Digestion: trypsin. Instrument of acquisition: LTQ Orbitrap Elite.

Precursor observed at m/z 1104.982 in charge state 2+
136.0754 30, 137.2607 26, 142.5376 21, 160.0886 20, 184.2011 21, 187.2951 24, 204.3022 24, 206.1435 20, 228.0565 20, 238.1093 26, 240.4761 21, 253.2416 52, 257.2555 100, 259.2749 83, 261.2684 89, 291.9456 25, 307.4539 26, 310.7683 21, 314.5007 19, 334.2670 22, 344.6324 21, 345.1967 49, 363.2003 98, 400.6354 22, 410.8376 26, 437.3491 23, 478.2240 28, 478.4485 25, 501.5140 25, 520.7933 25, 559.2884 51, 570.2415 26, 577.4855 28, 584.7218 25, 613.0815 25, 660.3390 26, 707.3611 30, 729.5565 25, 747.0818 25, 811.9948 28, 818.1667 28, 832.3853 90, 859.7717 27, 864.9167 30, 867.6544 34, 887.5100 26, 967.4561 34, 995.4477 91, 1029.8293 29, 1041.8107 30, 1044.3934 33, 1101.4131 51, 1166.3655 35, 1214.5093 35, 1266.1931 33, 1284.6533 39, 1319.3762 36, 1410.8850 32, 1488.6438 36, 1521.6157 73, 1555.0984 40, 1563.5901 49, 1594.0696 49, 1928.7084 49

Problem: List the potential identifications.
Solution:
  [TMT6plex]-DVDESGYIGC[Carbamidomethyl]YQDDSTR (0.99)

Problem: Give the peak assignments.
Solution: y3 (363.2003); b7 (995.4477); b6 (832.3853); y13 (1521.6157); b3 (559.2884); y9 (1101.4131); b1 (345.1967); b11 (1488.6438); y10 (1214.5093); a7 (967.4561); y8 (1044.3934); imm(Y) (136.0754); y4 (478.2240)

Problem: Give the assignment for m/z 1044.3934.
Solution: Assignment for m/z 1044.3934: y8, i.e. the last 8 residues (CYQDDSTR), charge 1+.